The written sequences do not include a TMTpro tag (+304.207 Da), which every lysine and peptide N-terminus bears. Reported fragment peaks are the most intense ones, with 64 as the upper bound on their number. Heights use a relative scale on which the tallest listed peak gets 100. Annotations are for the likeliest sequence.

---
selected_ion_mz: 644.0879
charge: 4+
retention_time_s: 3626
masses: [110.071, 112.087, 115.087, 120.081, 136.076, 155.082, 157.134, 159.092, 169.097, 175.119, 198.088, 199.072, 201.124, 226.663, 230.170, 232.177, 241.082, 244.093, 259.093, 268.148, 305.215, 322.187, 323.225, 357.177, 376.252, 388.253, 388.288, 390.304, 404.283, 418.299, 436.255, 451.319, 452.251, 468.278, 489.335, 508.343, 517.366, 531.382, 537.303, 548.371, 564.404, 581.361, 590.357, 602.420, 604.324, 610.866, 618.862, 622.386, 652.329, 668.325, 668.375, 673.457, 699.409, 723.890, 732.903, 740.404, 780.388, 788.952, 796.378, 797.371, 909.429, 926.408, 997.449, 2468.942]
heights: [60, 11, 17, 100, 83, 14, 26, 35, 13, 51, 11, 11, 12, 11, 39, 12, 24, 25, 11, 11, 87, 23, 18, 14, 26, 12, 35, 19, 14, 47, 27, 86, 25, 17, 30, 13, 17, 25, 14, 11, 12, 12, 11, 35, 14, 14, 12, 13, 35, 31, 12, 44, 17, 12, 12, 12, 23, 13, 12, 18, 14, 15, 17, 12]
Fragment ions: 451.319 = y_1, 610.866 = y_6(2+), 668.375 = y_7(2+), 788.952 = y_9(2+), 452.251 = b_1, 668.325 = b_3, 797.371 = b_4, 926.408 = b_5, 997.449 = b_6, 723.890 = y_8-NH3(2+), 604.324 = b_3-CH4SO, 112.087 = immonium R-NH3, 159.092 = immonium W, 305.215 = tag ion
Peptide: M[Oxidation]TDQ[Deamidated]EAIQDLWQWRK
Match confidence: confident
Alternative assignments: none found
Modifications: oxidation on M1 and deamidation on Q4; Calculated mass: 2572.3241 Da; Cleavages seen: 8 of 14; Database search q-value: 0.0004; Source protein: Nucleophosmin (NPM1, P06748); Location: 278-292; Organism: Homo sapiens; Neutral mass: 2572.322 Da; Order taken from the database: T2-D3, I7-Q8, L10-R14

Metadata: Source species: Homo sapiens. Proteolysis was carried out with trypsin. Fragment spectra were generated by HCD and measured on Orbitrap Exploris 480.